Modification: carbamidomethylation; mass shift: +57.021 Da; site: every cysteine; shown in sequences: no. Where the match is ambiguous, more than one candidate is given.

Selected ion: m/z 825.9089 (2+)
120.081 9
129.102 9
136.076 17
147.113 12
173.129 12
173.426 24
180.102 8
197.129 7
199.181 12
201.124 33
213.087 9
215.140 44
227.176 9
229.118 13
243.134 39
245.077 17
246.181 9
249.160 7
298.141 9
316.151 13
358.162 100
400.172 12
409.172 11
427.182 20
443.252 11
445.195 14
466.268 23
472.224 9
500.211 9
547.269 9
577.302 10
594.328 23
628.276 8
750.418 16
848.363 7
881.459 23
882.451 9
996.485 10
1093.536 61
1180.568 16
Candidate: IEDLSPDMGVQGYVK
Posterior probability: 0.99
Could also be: none in contention
PTMs: none
Chemical formula: C72H115N17O25S
Mass error: +3.7 ppm
Matched intensity: 77%
Cleavages seen: 11 of 14
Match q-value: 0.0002
Measured neutral mass: 1649.803 Da
Ion assignments: 129.102 y1-H2O, 136.076 imm(Y), 147.113 y1, 173.129 internal LS-CO, 201.124 internal LS, 213.087 internal PD, 215.140 a2, 229.118 internal DL, 243.134 b2, 245.077 internal ED, 246.181 y2, 298.141 internal DLS-H2O, 316.151 internal DLS, 358.162 b3, 445.195 internal EDLS, 466.268 y4, 547.269 y10^2, 577.302 y5-NH3, 594.328 y5, 628.276 internal PDMGVQ, 750.418 y7, 881.459 y8, 996.485 y9, 1093.536 y10, 1180.568 y11

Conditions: Species sampled: Arabidopsis thaliana. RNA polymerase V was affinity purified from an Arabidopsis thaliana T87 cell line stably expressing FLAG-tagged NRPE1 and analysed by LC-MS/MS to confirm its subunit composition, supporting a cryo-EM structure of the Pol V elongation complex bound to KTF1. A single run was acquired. The proteins underwent trypsin digestion. Fragmentation: HCD; instrument: Q Exactive.